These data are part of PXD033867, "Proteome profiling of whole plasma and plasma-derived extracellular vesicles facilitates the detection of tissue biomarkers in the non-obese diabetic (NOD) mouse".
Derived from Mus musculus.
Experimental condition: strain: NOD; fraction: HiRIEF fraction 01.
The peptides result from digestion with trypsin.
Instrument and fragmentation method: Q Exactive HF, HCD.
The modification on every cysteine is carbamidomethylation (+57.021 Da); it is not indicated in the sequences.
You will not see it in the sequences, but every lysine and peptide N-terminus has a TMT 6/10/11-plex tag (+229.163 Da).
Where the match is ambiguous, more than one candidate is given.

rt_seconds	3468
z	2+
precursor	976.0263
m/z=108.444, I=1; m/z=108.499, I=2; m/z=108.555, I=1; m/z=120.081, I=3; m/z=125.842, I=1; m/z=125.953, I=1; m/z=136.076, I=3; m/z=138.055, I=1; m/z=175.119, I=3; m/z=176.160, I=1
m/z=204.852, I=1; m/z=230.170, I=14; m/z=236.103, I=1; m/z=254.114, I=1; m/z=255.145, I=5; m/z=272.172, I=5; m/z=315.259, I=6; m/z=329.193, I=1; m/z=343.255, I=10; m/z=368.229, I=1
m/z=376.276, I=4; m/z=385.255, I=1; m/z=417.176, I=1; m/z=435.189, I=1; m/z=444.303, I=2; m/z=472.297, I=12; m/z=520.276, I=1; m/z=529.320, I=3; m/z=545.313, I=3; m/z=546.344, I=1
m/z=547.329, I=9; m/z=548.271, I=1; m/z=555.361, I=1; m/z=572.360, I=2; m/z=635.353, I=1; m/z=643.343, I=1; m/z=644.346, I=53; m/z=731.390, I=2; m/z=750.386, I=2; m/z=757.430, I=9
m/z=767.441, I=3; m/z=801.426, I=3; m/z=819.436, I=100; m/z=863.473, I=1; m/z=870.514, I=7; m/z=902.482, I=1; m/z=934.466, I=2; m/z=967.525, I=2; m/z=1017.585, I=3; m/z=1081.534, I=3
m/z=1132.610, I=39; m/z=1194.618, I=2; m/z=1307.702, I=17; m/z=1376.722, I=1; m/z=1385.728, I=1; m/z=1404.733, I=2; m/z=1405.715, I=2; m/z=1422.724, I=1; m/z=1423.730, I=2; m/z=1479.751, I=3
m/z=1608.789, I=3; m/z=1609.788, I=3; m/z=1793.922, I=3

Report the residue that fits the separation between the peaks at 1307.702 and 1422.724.
The gap amounts to 115.022; the matching residue is asparagine (N) with deamidation at residue mass 115.027.

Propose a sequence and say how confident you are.
IEGN(+0.98)LIFDPSSYLPR
Match probability: 99%

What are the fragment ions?
imm. F (120.081); imm. Y (136.076); y1+ (175.119); tag ion (230.170); y2-NH3+ (255.145); y2+ (272.172); a1+ (315.259); b1+ (343.255); y3-NH3+ (368.229); y3+ (385.255); internal PSSY (435.189); a2+ (444.303); b2+ (472.297); b3+ (529.320); internal PSSYL (548.271); y5+ (635.353); b4+ (644.346); b5+ (757.430); y7-H2O+ (801.426); y7+ (819.436); b6+ (870.514); y8+ (934.466); b7+ (1017.585); y9+ (1081.534); b8+ (1132.610); y10+ (1194.618); y11+ (1307.702); b11-H2O+ (1385.728); y12+ (1422.724); y12+ isotope (1423.730); y13+ (1479.751); y14+ (1608.789); y14+ isotope (1609.788)

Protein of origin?
Apolipoprotein B-100 (Apob, E9Q414), residues 655 to 669.

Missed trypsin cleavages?
None were missed.